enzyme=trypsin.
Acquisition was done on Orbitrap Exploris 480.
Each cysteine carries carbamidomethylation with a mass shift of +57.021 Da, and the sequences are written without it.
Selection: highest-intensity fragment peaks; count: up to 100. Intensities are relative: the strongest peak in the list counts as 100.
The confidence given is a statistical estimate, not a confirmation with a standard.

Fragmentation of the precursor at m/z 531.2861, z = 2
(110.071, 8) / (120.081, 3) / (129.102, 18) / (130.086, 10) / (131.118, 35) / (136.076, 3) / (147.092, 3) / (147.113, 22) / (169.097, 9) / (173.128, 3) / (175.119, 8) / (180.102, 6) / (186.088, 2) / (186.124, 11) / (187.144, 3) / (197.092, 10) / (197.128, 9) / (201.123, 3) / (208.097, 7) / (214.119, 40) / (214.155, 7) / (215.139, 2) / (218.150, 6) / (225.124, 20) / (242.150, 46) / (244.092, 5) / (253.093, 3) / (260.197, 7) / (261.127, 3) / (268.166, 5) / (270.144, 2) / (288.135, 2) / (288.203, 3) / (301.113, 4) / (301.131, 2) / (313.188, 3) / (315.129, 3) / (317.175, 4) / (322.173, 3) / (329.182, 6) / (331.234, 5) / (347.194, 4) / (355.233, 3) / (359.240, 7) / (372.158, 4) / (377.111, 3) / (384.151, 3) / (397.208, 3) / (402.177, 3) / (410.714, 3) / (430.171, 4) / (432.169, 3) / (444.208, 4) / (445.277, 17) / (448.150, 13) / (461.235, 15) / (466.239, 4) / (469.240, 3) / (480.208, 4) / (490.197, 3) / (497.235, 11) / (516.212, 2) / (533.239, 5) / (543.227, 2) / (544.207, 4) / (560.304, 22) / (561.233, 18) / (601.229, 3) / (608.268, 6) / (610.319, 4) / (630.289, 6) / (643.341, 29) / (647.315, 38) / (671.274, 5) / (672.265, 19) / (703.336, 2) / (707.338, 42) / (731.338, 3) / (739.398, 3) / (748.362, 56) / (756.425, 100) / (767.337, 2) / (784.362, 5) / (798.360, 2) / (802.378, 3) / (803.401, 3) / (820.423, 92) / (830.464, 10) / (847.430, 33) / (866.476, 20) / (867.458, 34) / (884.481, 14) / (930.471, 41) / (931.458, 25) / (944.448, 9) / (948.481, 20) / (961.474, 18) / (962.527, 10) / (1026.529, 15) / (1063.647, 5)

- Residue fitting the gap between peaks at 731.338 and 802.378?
  Here the gap is 71.040, a match for alanine (A) with its residue mass of 71.037.

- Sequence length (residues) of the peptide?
  Residue count: 9.

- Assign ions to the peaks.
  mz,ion
147.113,y1
260.197,y2
331.234,y3
445.277,y4
560.304,y5
707.338,y6
820.423,y7
410.714,y7^2+
948.481,y8
242.150,b2
355.233,b3
731.338,b6
802.378,b7
129.102,y1-H2O
130.086,y1-NH3
643.341,y6-CH4SO
756.425,y7-CH4SO
803.401,y7-NH3
884.481,y8-CH4SO
930.471,y8-H2O
931.458,y8-NH3
225.124,b2-NH3
784.362,b7-H2O
214.155,a2
301.113,int DNA
377.111,int M(ox)DN
448.150,int M(ox)DNA
490.197,int IM(ox)DN

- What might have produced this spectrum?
  IQIM(ox)DNAIK
Estimated probability: 99%
Other possibilities: -

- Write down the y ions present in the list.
  y1, y2, y3, y4, y5, y6, y7 and y8.

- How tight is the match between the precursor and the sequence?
  Theory gives m/z 531.2866; the error is then -1.0 ppm.